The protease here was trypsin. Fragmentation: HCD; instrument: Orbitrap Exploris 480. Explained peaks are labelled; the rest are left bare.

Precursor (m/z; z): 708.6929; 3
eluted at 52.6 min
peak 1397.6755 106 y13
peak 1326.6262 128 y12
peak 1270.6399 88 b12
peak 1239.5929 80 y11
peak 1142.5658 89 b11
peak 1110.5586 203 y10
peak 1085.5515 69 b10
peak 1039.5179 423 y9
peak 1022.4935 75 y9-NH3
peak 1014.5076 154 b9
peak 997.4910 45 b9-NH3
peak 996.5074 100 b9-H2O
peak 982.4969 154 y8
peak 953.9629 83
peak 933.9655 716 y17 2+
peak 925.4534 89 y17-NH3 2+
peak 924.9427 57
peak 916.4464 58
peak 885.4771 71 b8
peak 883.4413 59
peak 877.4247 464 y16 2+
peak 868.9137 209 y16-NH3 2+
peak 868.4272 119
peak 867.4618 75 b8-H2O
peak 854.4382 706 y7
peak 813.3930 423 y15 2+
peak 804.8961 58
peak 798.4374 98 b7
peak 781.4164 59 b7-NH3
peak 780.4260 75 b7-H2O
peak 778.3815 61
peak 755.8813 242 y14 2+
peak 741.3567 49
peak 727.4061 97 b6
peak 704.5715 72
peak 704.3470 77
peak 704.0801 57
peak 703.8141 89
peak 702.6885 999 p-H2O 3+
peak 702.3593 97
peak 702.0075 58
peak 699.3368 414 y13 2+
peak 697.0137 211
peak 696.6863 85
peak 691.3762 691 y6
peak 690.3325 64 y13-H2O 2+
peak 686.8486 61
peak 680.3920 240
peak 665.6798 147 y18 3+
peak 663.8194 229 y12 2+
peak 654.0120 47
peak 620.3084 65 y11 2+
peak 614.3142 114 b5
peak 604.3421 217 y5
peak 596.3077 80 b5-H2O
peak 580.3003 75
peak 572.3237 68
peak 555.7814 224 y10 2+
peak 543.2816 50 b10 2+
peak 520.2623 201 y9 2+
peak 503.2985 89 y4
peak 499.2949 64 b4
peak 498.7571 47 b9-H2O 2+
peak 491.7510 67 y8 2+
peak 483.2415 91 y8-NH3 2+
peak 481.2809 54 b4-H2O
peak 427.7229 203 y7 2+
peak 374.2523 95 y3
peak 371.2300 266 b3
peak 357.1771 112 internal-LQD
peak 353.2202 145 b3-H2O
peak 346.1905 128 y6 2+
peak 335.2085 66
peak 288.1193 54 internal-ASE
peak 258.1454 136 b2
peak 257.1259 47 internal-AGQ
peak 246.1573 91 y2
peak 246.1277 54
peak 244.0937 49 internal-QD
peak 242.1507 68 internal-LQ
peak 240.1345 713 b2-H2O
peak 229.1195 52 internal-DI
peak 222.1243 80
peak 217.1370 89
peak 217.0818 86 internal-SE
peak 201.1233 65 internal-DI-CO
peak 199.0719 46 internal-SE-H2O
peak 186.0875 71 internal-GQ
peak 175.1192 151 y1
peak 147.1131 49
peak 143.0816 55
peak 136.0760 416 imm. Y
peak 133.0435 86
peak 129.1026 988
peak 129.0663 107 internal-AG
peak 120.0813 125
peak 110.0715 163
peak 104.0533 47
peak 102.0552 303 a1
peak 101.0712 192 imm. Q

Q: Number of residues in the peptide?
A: Number of residues: 19.

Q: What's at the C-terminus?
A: R, arginine.

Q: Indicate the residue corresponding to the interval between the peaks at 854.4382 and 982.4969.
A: The spacing comes out at 128.0587. That corresponds to glutamine (Q), residue mass 128.0586.

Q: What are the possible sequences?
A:
#1 EKLQDIASEAGQYSTEKAR	0.99